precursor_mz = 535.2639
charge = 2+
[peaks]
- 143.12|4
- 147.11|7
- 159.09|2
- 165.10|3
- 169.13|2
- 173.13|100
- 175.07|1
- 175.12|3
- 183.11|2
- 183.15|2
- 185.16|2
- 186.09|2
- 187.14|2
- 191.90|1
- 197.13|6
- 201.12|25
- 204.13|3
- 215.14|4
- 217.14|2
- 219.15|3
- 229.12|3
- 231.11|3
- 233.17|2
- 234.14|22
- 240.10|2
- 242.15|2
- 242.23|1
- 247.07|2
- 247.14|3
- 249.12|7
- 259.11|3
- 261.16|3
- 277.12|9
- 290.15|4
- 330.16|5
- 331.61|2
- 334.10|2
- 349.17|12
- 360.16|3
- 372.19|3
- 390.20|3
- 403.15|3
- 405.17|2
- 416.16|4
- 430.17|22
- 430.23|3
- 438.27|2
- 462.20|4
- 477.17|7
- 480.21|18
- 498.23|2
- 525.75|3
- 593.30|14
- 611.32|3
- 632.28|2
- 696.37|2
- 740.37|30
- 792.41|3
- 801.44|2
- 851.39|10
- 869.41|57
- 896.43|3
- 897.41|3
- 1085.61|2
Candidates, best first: {"TVEFIMDSK": 0.99}
Mods: none
Formula: C47H76N10O16S
Precursor error: -2.7 ppm
Matched intensity: 73%
Bonds covered: 7 of 8
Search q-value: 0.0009
Species: Homo sapiens
Measured neutral mass: 1068.513 Da
Peptide ends: one end was not made by the enzyme
Peak annotations: 173.13 a2, 869.41 y7, 740.37 y6, 201.12 b2, 234.14 y2, 480.21 y4, 593.30 y5, 349.17 y3, 851.39 y7-H2O, 277.12 int. EF, 147.11 y1, 249.12 int. EF-CO, 330.16 b3, 462.20 y4-H2O, 372.19 int. EFI-H2O, 229.12 int. VE, 390.20 int. EFI, 261.16 int. FI, 360.16 int. IMD, 259.11 int. EF-H2O, 183.11 b2-H2O, 334.10 int. MDS, 247.07 int. MD, 233.17 int. FI-CO

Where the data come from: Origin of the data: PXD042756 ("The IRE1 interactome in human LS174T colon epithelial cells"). The sample was sourced from Homo sapiens. Sample conditions: strain: LS174T; material: colon epithelial cell line. Digested with trypsin. The peptides were measured on Q Exactive. The peak lists were processed by MaxQuant, which moves fragments of known charge to their 1+ m/z.